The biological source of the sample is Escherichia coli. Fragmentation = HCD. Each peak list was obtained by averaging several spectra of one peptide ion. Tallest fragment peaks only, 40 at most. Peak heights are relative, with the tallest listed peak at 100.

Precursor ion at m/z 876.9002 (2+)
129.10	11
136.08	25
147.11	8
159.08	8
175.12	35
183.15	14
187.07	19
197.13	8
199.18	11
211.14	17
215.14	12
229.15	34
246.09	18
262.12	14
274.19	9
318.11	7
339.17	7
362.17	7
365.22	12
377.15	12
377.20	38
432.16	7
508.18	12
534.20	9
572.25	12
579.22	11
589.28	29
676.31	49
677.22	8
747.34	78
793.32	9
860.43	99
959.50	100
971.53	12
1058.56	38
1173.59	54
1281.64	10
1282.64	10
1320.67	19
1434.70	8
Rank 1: GEMN[+0.9840]FDVVIASPDAMR
Chance of being right: 0.99
Theoretical neutral mass: 1751.7859 Da
Share of listed intensity explained: 67%
Protein match: Large ribosomal subunit protein uL1 (rplA, P0A7L0)
Position in protein: 107-122
Species: Escherichia coli
Stretches of unproven order: G1-E2, P12-D13, A14-M15
Ion assignments:
a_2 159.08
y_1 175.12
b_2 187.07
b_3 318.11
internal FDV 362.17
y_3 377.20
y_5-17 572.25
y_5 589.28
y_6 676.31
b_6-18 677.22
y_7 747.34
y_8 860.43
y_9 959.50
y_10 1058.56
y_11 1173.59
y_12 1320.67